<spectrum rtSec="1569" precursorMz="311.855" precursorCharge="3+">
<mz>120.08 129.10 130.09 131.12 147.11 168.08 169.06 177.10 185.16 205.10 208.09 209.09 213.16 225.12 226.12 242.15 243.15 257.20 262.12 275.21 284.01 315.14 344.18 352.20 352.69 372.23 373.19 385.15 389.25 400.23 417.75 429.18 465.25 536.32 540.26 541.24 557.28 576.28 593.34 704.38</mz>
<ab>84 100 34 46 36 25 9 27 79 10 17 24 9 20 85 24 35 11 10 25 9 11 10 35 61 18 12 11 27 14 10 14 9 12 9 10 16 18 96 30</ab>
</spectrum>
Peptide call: VLQGFNKK (firm, 99%)
Formula: C43H72N12O11 | Intensity explained: 65% | Protein: Golgi-associated PDZ and coiled-coil motif-containing protein (GOPC, Q9HD26) | Protein positions: 417-424
Matched peaks:
120.08 → Imm-F
129.10 → y1-H2O
130.09 → y1-NH3
147.11 → y1
177.10 → internal GF-CO
185.16 → a2
205.10 → internal GF
213.16 → b2
242.15 → internal LQ
243.15 → internal NK
257.20 → y2-H2O
262.12 → internal FN
275.21 → y2
352.69 → y6-NH3++
372.23 → y3-NH3
389.25 → y3
417.75 → y7++
536.32 → y4
593.34 → y5
704.38 → y6-NH3

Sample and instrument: Derived from Homo sapiens. The digesting enzyme was trypsin. Frag. method: HCD.